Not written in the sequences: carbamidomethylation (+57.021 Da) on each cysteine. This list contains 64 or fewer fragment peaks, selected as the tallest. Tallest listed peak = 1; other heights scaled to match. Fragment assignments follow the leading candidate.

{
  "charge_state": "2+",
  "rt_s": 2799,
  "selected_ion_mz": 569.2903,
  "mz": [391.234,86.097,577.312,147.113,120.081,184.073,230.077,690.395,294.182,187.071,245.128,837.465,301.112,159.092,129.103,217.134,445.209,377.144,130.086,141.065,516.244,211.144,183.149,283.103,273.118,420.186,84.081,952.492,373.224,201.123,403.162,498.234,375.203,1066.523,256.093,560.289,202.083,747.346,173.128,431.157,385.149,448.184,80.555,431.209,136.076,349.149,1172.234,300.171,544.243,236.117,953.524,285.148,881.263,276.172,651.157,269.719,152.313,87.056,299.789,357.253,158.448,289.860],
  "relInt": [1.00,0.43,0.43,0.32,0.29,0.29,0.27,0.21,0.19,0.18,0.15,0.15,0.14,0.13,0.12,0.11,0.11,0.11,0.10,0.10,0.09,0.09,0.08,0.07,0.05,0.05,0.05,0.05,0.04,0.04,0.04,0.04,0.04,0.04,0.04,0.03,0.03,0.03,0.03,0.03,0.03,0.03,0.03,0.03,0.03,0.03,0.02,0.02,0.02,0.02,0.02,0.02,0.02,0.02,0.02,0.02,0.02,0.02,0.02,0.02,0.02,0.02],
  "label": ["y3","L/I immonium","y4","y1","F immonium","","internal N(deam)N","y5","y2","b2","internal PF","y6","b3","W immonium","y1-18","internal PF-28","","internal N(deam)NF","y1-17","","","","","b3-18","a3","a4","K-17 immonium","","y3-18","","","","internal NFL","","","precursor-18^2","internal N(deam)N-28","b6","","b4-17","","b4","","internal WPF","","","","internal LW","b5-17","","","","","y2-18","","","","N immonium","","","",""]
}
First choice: AN(deam)NFLWPFK
ID confidence: 90%
Lower-ranked matches: ANN(deam)FLWPFK [10%]
The site of the modification is ambiguous.
PTMs: deamidation on N2 | Theoretical neutral mass: 1136.5655 Da | Mass error: +0.5 ppm | Share of listed intensity explained: 78% | Backbone bonds with an ion: 7 of 8 | Protein's organism: Homo sapiens

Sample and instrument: Species of origin: Homo sapiens. The sample: run type: fraction series; strain: Hep3B; material: cells; health: hepatocellular carcinoma; method: Q Exactive, data-dependent LC-MS/MS; fraction: fraction 17. These are HCD spectra.